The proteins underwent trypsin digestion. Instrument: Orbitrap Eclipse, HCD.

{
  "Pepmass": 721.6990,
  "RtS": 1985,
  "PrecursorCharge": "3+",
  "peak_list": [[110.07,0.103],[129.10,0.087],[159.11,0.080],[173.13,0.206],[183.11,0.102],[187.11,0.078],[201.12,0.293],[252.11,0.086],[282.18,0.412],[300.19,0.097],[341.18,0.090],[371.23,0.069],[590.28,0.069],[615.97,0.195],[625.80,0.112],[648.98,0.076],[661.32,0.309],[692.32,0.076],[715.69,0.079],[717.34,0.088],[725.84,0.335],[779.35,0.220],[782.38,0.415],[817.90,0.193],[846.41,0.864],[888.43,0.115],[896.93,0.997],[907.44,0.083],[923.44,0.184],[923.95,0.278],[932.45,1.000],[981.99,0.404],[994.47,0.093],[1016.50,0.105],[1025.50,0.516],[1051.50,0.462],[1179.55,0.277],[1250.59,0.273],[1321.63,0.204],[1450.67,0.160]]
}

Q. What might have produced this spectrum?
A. ISVATGALEAAQGSKSQC[Carbamidomethyl]QTR
Confidence: confident, 99%

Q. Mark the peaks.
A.
- 692.32: y5
- 779.35: y6 +S
- 907.44: y7 +K
- 994.47: y8 +S
- 1051.50: y9 +G
- 1179.55: y10 +Q
- 590.28: y10++
- 1250.59: y11 +A
- 625.80: y11++
- 1321.63: y12 +A
- 661.32: y12++
- 1450.67: y13 +E
- 725.84: y13++
- 782.38: y14++ +L
- 817.90: y15++ +A
- 846.41: y16++ +G
- 896.93: y17++ +T
- 932.45: y18++ +A
- 981.99: y19++ +V
- 1025.50: y20++ +S
- 201.12: b2 +IS
- 300.19: b3 +V
- 371.23: b4 +A
- 888.43: y17-NH3++
- 923.44: y18-H2O++
- 923.95: y18-NH3++
- 1016.50: y20-H2O++
- 183.11: b2-H2O
- 282.18: b3-H2O
- 173.13: a2
- 159.11: int SV-CO
- 187.11: int SV

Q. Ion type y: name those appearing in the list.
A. y5, y6, y7, y8, y9, y10, y11, y12, y13, y14, y15, y16, y17, y18, y19 and y20.